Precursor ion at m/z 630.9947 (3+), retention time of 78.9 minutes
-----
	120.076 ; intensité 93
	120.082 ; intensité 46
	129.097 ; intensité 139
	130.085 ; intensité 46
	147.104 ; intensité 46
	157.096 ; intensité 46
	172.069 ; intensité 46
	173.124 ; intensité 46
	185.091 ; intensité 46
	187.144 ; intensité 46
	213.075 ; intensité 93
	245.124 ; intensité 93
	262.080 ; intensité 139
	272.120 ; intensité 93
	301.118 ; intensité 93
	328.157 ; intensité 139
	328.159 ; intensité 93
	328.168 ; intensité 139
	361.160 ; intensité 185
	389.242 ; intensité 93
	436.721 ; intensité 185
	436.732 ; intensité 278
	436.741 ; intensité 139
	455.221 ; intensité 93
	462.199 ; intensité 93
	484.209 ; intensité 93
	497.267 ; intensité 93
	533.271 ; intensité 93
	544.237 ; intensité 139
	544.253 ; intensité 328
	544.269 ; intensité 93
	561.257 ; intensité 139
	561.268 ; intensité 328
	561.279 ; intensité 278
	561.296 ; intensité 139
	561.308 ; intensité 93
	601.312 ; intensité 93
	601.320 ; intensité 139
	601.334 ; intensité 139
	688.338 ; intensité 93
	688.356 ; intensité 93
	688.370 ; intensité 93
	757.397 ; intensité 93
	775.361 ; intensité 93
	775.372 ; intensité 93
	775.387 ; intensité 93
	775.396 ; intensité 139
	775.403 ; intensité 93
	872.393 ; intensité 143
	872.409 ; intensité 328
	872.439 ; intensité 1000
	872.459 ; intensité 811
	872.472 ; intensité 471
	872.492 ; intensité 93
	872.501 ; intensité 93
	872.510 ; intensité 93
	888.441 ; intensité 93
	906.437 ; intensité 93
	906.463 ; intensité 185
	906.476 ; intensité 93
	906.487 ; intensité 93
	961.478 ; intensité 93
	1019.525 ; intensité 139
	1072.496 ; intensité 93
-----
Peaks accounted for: 120.082 (Imm-F), 130.085 (y1-NH3), 389.242 (y3), 436.721 (y8++), 462.199 (b4), 544.237 (b5-NH3), 561.268 (b5), 601.320 (y5), 688.356 (y6), 775.387 (y7), 872.439 (y8), 888.441 (b8-H2O), 906.437 (b8), 1019.525 (b9)
Interpretation: SLM(+15.99)NVPFTIPSSPDLEK [99%]
Mods: oxidation on M3
Molecular formula: C84H135N19O28S
Share of listed intensity explained: 27%
Bonds covered: 8 of 16
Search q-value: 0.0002
Protein match: Phosphoserine aminotransferase (CHLRE_07g331550v5, A8IH03)
Location: 337-353
Organism: Chlamydomonas reinhardtii
Order not fixed by the main ion series: S1-N4, P6-T8, P13-D14, L15-K17

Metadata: Sampled organism(s): Chlamydomonas reinhardtii. Protein digestion was performed with trypsin. The instrument in this experiment was TripleTOF 5600.